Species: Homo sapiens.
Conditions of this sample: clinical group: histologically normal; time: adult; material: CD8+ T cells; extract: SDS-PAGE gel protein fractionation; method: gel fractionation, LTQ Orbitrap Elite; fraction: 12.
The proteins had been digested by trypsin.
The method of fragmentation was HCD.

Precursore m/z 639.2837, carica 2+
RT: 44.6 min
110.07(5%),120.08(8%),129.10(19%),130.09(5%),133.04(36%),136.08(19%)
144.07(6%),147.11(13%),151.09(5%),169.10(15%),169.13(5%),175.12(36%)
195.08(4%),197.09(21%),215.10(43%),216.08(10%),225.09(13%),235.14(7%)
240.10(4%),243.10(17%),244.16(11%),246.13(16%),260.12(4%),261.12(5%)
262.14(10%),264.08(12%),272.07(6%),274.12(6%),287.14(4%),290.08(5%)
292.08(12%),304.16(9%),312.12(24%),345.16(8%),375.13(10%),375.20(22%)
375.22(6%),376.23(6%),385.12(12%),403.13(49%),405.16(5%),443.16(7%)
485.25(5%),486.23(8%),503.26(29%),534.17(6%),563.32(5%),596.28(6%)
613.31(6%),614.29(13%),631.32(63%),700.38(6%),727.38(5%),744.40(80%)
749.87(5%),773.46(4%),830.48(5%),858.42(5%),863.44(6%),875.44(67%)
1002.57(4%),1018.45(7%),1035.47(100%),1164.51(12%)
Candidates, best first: {"[Acetyl]-AEC[Carbamidomethyl]MLQQAER": 0.99}
PTMs: acetylation on the N-terminus and carbamidomethylation on C3
Precursor mass error: -0.9 ppm
Share of listed intensity explained: 70%
Backbone bonds with an ion: 9 of 9
Protein match: Plastin-2 (LCP1, P13796)
Protein positions: 334-343
Residues the ladder does not order: none
Identified fragments:
y1	175.12
y2	304.16
y3	375.20
y4	503.26
y5	631.32
y6	744.40
y7	875.44
y8	1035.47
y9	1164.51
b2	243.10
b3	403.13
b4	534.17
y2-NH3	287.14
y4-H2O	485.25
y4-NH3	486.23
y5-H2O	613.31
y5-NH3	614.29
y6-NH3	727.38
y7-NH3	858.42
b2-H2O	225.09
b3-H2O	385.12
a2	215.10
a3	375.13
int(C[Carbamidomethyl]M-CO)	264.08
int(EC[Carbamidomethyl]-H2O)	272.07
int(EC[Carbamidomethyl])	290.08
int(C[Carbamidomethyl]M)	292.08
int(C[Carbamidomethyl]ML)	405.16
Imm-C(cam)	133.04